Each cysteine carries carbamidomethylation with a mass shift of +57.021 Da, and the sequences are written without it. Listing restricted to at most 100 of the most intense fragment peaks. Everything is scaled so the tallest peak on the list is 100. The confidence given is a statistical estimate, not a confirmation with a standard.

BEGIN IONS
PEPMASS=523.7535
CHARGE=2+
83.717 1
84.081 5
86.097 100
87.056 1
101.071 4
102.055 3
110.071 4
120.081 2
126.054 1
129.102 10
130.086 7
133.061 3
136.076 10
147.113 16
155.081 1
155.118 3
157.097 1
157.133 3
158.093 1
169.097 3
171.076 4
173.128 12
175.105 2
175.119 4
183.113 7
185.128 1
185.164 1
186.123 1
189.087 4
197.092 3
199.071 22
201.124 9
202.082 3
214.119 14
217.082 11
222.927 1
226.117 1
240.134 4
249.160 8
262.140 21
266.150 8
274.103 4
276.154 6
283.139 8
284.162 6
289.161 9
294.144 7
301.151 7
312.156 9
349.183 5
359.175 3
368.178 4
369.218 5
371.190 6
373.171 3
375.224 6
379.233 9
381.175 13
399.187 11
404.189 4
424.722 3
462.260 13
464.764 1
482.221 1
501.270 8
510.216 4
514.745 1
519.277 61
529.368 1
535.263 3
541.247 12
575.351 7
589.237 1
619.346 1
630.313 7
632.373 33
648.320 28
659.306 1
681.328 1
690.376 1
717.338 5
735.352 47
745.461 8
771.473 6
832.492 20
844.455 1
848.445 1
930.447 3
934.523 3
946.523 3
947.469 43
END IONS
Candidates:
  [Gln->pyro-Glu]-QSLSEGSLDK	near certain
Chemical formula: C43H71N11O19
Matched intensity: 63%
Cleavages seen: 8 of 9
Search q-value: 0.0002
Peak assignments: 84.081 is immonium K-NH3 | 86.097 is immonium L/I | 101.071 is immonium Q | 102.055 is immonium E | 129.102 is y(1)-H2O | 130.086 is y(1)-NH3 | 147.113 is y(1) | 171.076 is a(2) | 173.128 is internal-SL-CO | 183.113 is internal-SL-H2O | 189.087 is internal-SE-CO | 199.071 is b(2) | 201.124 is internal-SL | 217.082 is internal-SE | 262.140 is y(2) | 274.103 is internal-SEG | 284.162 is a(3) | 294.144 is b(3)-H2O | 312.156 is b(3) | 359.175 is y(7)-H2O++ | 368.178 is y(7)++ | 371.190 is a(4) | 373.171 is internal-GSLD | 375.224 is y(3) | 381.175 is b(4)-H2O | 399.187 is b(4) | 424.722 is y(8)++ | 462.260 is y(4) | 501.270 is y(5)-H2O | 510.216 is b(5)-H2O | 514.745 is p-H2O++ | 519.277 is y(5) | 630.313 is y(6)-H2O | 648.320 is y(6) | 717.338 is y(7)-H2O | 735.352 is y(7)

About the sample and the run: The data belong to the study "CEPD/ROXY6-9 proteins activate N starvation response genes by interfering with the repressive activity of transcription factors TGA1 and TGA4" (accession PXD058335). This sample is of Arabidopsis thaliana origin. Sample conditions: strain: Col-0; material: root; treatment: biotin 150 µM, 1 h; extract: streptavidin pull-down of biotinylated proteins. The digesting enzyme was trypsin. The instrument in this experiment was Q Exactive HF. Peaks come from MaxQuant's processed lists, in which most multiply charged fragments are given as 1+.